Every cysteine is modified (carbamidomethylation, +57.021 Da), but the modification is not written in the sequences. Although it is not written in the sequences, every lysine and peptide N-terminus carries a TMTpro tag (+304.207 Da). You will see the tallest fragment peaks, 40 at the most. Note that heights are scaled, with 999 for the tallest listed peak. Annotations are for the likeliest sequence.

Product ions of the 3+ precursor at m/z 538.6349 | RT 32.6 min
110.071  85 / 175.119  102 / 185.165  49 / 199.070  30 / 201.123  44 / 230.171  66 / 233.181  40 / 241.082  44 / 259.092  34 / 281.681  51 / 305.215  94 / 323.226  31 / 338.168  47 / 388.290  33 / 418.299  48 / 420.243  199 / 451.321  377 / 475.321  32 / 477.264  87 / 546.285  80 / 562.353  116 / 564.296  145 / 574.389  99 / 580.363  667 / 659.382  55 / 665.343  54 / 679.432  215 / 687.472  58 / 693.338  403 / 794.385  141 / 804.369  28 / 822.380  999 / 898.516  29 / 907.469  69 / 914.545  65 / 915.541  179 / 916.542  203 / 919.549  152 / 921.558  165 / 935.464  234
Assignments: int(EE-H2O) = 241.082; int(EE) = 259.092; y2-H2O++ = 281.681; whole tag = 305.215; b1 = 420.243; y1 = 451.321; b2 = 477.264; b3-H2O = 546.285; y2-H2O = 562.353; b3 = 564.296; y2 = 580.363; a4 = 665.343; y3 = 679.432; b4 = 693.338; a5 = 794.385; b5-H2O = 804.369; b5 = 822.380; a6 = 907.469; y5 = 921.558; b6 = 935.464
Proposed peptide: N(deam)GSEELVEK
Est. probability: 99%
Chemical formula: C57[13C]14H118N12[15N]4O25
Theoretical neutral mass: 1612.8805 Da
Precursor mass error: +1.5 ppm
Explained intensity: 74%
Bonds covered: 8 of 8
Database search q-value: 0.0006
From protein: Integrin-linked kinase-associated serine/threonine phosphatase 2C (ILKAP, Q9H0C8)
Taxon: Homo sapiens
Neutral mass: 1612.883 Da
Order not fixed by the main ion series: none

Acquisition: Taxon: Homo sapiens. Cleavage enzyme: trypsin. Fragmentation was carried out by HCD.